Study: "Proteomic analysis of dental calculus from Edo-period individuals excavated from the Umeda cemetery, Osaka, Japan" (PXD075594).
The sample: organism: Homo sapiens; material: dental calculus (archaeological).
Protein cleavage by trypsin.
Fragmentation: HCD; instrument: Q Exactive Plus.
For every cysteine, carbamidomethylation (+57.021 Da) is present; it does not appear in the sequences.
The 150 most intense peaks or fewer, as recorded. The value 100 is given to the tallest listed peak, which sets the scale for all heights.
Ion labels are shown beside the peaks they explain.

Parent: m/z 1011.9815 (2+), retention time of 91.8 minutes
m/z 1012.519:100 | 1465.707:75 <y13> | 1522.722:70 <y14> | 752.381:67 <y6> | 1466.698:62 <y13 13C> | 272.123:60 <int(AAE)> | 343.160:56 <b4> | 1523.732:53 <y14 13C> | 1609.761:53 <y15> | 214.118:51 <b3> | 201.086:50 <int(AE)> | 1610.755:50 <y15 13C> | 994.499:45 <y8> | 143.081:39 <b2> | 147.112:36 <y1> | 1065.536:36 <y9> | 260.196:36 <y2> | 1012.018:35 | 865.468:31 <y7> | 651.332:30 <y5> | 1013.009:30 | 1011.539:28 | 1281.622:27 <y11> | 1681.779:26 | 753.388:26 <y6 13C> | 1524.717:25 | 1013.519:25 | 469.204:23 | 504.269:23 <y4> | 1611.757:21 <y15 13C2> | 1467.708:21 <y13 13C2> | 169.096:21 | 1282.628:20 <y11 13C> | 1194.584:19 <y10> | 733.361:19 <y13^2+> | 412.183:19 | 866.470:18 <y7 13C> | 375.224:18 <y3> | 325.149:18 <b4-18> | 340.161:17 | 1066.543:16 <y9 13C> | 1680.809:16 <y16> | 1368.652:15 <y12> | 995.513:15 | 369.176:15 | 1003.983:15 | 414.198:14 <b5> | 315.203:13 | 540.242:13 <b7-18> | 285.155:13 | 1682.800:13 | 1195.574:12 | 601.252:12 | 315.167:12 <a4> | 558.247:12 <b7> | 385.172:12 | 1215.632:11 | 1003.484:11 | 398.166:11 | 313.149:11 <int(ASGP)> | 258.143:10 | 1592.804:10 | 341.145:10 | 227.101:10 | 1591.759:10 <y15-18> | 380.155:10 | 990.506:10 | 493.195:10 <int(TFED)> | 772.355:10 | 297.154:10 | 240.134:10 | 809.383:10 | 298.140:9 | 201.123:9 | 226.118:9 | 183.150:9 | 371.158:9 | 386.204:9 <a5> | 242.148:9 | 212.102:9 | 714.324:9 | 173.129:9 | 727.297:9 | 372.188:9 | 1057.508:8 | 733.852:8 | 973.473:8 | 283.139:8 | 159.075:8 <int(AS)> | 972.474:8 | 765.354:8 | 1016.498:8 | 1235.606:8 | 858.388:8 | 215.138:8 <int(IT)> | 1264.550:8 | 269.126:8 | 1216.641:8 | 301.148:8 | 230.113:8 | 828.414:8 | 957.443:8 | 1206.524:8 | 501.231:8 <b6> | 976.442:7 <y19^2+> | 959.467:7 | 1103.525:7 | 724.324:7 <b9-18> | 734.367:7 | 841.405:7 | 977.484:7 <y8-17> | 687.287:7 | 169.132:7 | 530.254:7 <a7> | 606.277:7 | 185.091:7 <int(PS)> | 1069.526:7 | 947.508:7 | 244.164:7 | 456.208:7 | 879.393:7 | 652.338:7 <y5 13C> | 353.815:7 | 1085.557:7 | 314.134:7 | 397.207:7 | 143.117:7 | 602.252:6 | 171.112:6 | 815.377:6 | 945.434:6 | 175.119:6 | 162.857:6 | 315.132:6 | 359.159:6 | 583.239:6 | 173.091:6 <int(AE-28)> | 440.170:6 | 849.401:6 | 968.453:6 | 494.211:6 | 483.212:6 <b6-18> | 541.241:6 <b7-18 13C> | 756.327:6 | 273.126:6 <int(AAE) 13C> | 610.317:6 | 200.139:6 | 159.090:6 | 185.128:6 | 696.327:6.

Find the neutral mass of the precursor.
Taking the proton mass 1.00728 off the m/z and then multiplying by 2 gives 2021.948 Da.

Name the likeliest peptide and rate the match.
AAAEASGPSSQ[+0.9840]AEITFEDLK
Confidence in the match: very high, 99%

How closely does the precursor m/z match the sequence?
Referenced to the computed m/z of 1011.9787, the error is +2.7 ppm.

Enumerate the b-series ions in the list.
b2, b3, b4, b5, b6 and b7.

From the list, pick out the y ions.
y1, y2, y3, y4, y5, y6, y7, y8, y9, y10, y11, y12, y13, y14, y15, y16 and y19.